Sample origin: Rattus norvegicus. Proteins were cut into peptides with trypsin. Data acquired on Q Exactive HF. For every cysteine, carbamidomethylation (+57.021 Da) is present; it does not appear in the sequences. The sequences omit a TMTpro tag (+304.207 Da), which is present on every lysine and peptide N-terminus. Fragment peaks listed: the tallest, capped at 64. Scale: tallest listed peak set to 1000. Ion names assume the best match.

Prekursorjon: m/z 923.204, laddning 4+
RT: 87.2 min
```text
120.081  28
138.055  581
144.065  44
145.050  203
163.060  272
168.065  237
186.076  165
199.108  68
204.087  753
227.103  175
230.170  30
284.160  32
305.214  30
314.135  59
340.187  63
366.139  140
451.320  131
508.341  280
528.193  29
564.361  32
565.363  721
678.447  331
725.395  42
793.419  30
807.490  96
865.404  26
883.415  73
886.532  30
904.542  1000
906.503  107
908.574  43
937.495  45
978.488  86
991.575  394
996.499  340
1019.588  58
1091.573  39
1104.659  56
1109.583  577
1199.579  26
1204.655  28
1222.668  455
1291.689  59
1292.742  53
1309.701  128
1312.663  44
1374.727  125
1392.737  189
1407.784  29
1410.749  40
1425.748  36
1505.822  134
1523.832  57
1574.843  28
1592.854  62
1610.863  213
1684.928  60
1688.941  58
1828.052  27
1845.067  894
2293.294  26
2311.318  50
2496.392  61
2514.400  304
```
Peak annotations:
451.320: y1
508.341: y2
565.363: y3
678.447: y4
807.490: y5
904.542: y6
991.575: y7
1104.659: y8
1292.742: y10
793.419: b4
906.503: b5
1019.588: b6
1407.784: b10
886.532: y6-H2O
138.055: HexNAc fragment oxonium
144.065: HexNAc fragment oxonium
168.065: HexNAc-2H2O oxonium
186.076: HexNAc-H2O oxonium
204.087: HexNAc oxonium
366.139: HexHexNAc oxonium
528.193: Hex2HexNAc oxonium
2311.318: Y0
2514.400: Y1
199.108: internal PE-CO
227.103: internal PE
314.135: internal SPE
340.187: internal PEL
305.214: whole tag
Possible identities:
1. N[Glycan:HexNAc2Hex6]CTLLLSTLSPELGGK 90%
Modified residues: an N-glycan of composition HexNAc2Hex6 on N1
Chemical formula: C141[13C]14H263N23[15N]4O71S
Explained intensity: 57%
Cleavages seen: 11 of 15
Organism: Rattus norvegicus
Neutral mass: 3688.787 Da